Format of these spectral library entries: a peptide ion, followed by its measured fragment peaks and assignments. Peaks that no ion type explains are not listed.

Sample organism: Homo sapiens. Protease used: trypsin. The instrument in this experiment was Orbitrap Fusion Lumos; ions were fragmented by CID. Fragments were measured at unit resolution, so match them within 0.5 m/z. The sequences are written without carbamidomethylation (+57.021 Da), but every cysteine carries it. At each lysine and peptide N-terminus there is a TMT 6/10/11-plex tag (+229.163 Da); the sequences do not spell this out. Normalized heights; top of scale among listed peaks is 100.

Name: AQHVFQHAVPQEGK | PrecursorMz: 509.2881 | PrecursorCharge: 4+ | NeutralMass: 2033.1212
# Ion m/z	rel. int. [%]	Annotation
376.39	2	y1
394.36	73	y5^2+
416.72	6	b9^3+
433.34	10	y2
491.77	13	b11^3+
534.74	9	b12^3+
562.41	11	y3
563.39	1	y3 M+1
566.38	1	b3
574.93	15	b8^2+
624.52	100	b9^2+
685.50	3	y10^2+
737.08	4	b11^2+
787.47	2	y5
Conf.: very high